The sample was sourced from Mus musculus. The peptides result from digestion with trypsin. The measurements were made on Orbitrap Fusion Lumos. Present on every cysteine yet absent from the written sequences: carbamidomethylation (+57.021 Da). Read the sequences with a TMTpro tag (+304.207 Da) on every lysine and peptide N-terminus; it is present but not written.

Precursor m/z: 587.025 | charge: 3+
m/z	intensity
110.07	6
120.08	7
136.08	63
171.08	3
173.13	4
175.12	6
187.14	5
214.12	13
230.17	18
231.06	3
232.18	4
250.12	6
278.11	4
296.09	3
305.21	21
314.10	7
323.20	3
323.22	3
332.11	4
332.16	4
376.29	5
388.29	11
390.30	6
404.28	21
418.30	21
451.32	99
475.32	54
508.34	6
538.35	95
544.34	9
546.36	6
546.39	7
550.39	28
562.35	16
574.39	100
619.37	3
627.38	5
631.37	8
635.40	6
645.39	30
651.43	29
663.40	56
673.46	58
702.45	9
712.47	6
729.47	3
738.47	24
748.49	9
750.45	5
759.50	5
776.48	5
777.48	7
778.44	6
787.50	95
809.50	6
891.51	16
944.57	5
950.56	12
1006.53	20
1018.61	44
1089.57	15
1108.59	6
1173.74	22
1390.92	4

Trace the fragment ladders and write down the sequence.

Precursor neutral mass is 1758.053 Da (m/z 587.025, charge state 3+).

Beginning at water plus a proton (19.018), read the y ions from the C-terminus:
y1 451.32: +432.30 = K(+304.21)
y2 550.39: +99.07 = V
y3 651.43: +101.04 = T
y4 738.47: +87.04 = S
y5 809.50: +71.03 = A
Beyond the last y ion, up to the whole peptide (MH+): 949.56 = an open gap

b ions, from the N-terminus, starting at a proton (1.007):
b1 404.28: +403.27 = V with the terminal +304.21
b2 475.32: +71.04 = A
b3 574.39: +99.07 = V
b4 673.46: +99.07 = V
b5 787.50: +114.04 = N
b6 950.56: +163.06 = Y

VAVVNYASTVK matches; calculated mass 1758.054 Da.

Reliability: 99%
Matched peaks: imm. Y (136.08), int VN (214.12), int NY-CO (250.12), int NY (278.11), intact tag (305.21), a1 (376.29), b1 (404.28), y1 (451.32), b2 (475.32), a3 (546.39), y2 (550.39), b3 (574.39), y3 (651.43), b4 (673.46), y4 (738.47), a5 (759.50), b5 (787.50), y5 (809.50), b6 (950.56)
Looks chimeric with: IGSTIDDTISK, charge 3, m/z 586.68; its peaks: y2 (538.35), b3 (562.35), b4 (663.40), b5 (776.48), b6 (891.51), b7 (1006.53)